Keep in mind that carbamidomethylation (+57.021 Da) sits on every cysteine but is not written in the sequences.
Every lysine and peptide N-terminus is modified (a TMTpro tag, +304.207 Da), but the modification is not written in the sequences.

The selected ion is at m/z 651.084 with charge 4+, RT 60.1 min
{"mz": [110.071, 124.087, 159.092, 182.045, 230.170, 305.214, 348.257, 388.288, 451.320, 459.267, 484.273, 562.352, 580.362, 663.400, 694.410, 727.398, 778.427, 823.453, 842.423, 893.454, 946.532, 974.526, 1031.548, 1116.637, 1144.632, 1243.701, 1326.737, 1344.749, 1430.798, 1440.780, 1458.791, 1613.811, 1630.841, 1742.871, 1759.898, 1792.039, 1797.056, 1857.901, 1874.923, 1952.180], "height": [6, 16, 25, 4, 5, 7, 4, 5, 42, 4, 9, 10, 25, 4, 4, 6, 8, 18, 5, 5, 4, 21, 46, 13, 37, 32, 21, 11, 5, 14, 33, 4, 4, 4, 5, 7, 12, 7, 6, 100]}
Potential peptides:
  YP[Oxidation]IEHGIITNWDDM[Oxidation]EK | uncertain
Labelled peaks: y1 (451.320), b10 (1458.791), b8 (1243.701), y2 (580.362), imm W (159.092), b9-18 (1326.737), b4 (823.453), b10-18 (1440.780), b9 (1344.749), y2-18 (562.352), y4-64 (778.427), whole tag (305.214), b13-17 (1857.901), b13 (1874.923), imm H (110.071), y3 (727.398), b12 (1759.898), a10 (1430.798), y5-64 (893.454), y4 (842.423), y3-64 (663.400), b3 (694.410), b12-17 (1742.871)

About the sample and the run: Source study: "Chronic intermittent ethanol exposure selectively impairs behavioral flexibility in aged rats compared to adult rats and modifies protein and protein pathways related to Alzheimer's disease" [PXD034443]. The sample is from Rattus norvegicus. Experimental condition: material: hippocampus; time: young adult (8 weeks old at start); tmt mix: ethanol gavage and water gavage rats; fraction: 24. The protease here was trypsin. The experiment used Q Exactive HF as its mass spectrometer.